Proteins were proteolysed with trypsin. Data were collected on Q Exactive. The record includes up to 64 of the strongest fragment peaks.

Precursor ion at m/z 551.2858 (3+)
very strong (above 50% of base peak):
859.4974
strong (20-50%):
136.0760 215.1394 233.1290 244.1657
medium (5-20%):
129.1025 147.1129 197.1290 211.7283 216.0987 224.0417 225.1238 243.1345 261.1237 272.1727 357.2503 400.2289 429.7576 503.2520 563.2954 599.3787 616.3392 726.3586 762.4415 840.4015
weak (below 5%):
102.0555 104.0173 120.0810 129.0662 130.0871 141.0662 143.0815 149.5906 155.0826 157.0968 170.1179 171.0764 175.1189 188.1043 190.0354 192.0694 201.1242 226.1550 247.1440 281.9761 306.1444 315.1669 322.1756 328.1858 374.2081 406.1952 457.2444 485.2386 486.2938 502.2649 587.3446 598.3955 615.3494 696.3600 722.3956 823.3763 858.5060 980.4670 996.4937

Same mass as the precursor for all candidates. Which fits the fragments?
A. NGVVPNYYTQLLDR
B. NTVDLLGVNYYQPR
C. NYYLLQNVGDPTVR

The peptide is NTVDLLGVNYYQPR (B). Matched b and y ions by option: 1 for A, 9 for B and 1 for C.

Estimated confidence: 0.99
Fragment annotation:
136.0760: imm. Y
175.1189: y1
188.1043: a2
216.0987: b2
272.1727: y2
315.1669: b3
400.2289: y3
563.2954: y4
696.3600: b7-NH3
726.3586: y5
823.3763: y6-NH3
840.4015: y6
996.4937: y8